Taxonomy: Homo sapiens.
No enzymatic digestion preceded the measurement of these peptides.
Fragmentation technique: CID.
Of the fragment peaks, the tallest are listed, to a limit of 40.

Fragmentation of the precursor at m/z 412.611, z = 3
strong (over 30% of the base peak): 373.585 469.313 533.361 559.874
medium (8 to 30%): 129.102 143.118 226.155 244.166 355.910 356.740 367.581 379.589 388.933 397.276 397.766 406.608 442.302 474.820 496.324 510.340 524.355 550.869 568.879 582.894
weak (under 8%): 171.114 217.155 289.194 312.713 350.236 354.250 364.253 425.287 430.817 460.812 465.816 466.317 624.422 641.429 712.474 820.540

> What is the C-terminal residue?
Valine, V.

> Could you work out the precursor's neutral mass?
1234.811 Da, the result of (m/z minus 1.00728) times 3.

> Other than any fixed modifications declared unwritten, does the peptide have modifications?
No modification to report.

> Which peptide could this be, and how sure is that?
AVKPKAAKPKVV
Estimated confidence: 0.99

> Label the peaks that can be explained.
217.155 [y2] | 442.302 [y4] | 641.429 [y6] | 712.474 [y7] | 356.740 [y7++] | 469.313 [y9++] | 533.361 [y10++] | 355.910 [y10+++] | 582.894 [y11++] | 388.933 [y11+++] | 171.114 [b2] | 524.355 [b5] | 397.766 [b8++] | 510.340 [b10++] | 559.874 [b11++] | 289.194 [b6-H2O++] | 550.869 [b11-H2O++] | 143.118 [a2] | 406.608 [precursor-H2O+++] | 226.155 [internal KP] | 354.250 [internal KPK] | 425.287 [internal KPKA] | 496.324 [internal PKAAK]